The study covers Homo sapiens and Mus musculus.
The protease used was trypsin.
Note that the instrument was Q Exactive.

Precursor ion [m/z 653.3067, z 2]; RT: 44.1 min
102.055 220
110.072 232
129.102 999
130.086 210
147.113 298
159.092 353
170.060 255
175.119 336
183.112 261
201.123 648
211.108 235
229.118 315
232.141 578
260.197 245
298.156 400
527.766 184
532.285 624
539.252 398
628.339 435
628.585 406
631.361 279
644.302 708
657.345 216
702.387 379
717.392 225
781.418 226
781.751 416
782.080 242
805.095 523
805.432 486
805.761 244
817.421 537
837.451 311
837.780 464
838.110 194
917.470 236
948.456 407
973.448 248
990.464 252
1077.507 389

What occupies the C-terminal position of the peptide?
The residue is arginine (R).

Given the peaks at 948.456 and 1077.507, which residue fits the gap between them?
The residue matching the gap of 129.051 is glutamate (E), residue mass 129.043.

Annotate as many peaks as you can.
175.119 (y1 +R), 232.141 (y2 +G), 532.285 (y5 +GKD), 631.361 (y6 +V), 702.387 (y7 +A), 817.421 (y8 +D), 948.456 (y9 +M), 1077.507 (y10 +E), 539.252 (y10^2), 229.118 (b2 +EV), 211.108 (b2-H2O), 102.055 (a1), 201.123 (a2), 644.302 (prec-H2O^2)

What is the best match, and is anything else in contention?
EVEMDAVGKDGR, 0.99

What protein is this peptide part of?
Carbamoyl-phosphate synthase [ammonia], mitochondrial (CPS1, P31327, Homo sapiens), residues 1175 to 1186.